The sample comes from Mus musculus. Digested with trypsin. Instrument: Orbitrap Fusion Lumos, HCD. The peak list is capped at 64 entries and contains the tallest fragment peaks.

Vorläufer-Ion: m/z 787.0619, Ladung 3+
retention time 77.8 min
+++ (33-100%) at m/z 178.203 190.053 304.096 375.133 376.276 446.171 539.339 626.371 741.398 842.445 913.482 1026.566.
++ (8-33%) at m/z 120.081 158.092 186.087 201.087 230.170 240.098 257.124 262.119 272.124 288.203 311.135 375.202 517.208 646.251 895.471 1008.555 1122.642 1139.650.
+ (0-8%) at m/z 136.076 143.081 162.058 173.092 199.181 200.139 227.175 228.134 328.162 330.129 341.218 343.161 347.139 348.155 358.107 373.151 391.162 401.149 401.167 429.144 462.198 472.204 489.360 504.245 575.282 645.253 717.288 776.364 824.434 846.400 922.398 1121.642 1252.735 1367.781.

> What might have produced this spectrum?
(ac)-M(ox)NAAAEAEFNILLATDSYK(tmt) - very strong

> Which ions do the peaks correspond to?
immonium F 120.081, immonium Y 136.076, int AA 143.081, int NA-CO 158.092, a1 162.058, int AT 173.092, int NA 186.087, b1 190.053, int IL-CO 199.181, int NI-CO 200.139, int AE 201.087, int IL 227.175, int NI 228.134, whole tag 230.170, b2-CH4SO 240.098, int NAA 257.124, int FN 262.119, int AAE 272.124, b2 304.096, b3-CH4SO 311.135, int NAAA 328.162, int EAE 330.129, int NIL 341.218, int AAAE 343.161, a3 347.139, int AEF 348.155, b3-NH3 358.107, int EFN-H2O 373.151, b3 375.133, int FNI 375.202, y1 376.276, int EFN 391.162, int AEAE 401.167, b4-NH3 429.144, b4 446.171, int AEFN 462.198, int EFNI 504.245, b5 517.208, y2 539.339, y3 626.371, b6 646.251, b7 717.288, y4 741.398, y5-H2O 824.434, y5 842.445, y6-H2O 895.471, y6 913.482, y7-H2O 1008.555, y7 1026.566, y8-H2O 1121.642, y8 1139.650, y9 1252.735

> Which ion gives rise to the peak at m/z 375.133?
m/z 375.133 corresponds to b3, i.e. the first 3 residues (MNA), charge 1+.

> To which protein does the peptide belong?
Nicotinamide phosphoribosyltransferase (Nampt, Q99KQ4), residues 1 to 19.

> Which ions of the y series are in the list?
y1, y2, y3, y4, y5, y6, y7, y8 and y9.